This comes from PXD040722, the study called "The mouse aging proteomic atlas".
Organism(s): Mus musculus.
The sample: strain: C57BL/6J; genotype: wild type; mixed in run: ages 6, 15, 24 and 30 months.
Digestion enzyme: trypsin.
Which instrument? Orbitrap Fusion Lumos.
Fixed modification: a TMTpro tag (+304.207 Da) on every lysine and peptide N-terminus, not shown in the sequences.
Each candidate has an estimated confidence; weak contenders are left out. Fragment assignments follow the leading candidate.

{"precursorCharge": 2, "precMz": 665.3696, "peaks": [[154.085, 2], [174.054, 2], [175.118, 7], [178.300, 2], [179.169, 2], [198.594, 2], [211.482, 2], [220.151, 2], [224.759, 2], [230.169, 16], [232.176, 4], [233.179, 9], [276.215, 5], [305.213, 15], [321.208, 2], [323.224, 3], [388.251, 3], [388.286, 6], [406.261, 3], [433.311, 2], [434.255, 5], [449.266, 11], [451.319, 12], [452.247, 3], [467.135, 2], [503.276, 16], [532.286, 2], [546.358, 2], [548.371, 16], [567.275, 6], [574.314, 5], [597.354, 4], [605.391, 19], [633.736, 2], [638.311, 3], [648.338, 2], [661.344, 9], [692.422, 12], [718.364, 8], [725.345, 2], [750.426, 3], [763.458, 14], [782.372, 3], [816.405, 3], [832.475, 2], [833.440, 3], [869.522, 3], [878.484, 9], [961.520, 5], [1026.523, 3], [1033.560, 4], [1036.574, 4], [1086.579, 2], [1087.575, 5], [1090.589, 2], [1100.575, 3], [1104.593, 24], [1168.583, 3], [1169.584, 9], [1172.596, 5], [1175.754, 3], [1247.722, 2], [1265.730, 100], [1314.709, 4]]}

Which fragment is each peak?
y1 = 451.319; y2 = 548.371; y3 = 605.391; y4 = 692.422; y5 = 763.458; y6 = 878.484; b1 = 452.247; b2 = 567.275; b3 = 638.311; b4 = 725.345; b2-64 = 503.276; b3-64 = 574.314; b4-64 = 661.344; b5-64 = 718.364; cleaved tag = 305.213

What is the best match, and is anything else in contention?
M(+15.99)DASGPK
Estimated confidence: secure, 99%
Runners-up: none

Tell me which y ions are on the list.
y1, y2, y3, y4, y5 and y6.

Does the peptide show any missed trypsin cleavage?
Count: 0.